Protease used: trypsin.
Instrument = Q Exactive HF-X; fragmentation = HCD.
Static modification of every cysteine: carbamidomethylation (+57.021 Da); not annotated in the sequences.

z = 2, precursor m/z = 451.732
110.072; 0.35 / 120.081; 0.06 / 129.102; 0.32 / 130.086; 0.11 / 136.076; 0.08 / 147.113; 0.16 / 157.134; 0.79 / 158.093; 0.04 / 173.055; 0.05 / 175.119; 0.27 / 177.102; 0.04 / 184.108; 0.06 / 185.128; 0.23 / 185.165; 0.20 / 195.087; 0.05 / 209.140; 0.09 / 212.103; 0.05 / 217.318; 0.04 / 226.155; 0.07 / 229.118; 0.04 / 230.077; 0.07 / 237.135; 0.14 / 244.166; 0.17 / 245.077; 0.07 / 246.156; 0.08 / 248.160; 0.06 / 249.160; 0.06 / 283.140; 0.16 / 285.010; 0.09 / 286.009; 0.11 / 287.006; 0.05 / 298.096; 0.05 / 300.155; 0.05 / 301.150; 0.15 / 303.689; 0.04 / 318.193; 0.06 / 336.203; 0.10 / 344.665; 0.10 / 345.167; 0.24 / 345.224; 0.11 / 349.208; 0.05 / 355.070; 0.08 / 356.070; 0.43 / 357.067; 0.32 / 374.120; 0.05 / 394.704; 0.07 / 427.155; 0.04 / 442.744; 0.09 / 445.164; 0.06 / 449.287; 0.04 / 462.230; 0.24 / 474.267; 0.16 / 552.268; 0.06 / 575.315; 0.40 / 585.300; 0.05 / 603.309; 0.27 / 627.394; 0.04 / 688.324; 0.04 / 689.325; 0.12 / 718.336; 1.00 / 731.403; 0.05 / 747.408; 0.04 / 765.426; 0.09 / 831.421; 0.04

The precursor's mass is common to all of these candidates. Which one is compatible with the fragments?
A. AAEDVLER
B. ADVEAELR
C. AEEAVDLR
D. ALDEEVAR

Candidate D, ALDEEVAR. How many b and y ions does each candidate match? 2 for A, 2 for B, 2 for C and 9 for D.

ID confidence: high
What each peak is: y1 (175.119) | y2 (246.156) | y3 (345.224) | y4 (474.267) | y5 (603.309) | y6 (718.336) | y7 (831.421) | b2 (185.128) | b3 (300.155) | y1-NH3 (158.093) | y5-H2O (585.300) | a2 (157.134) | int. DEE (374.120)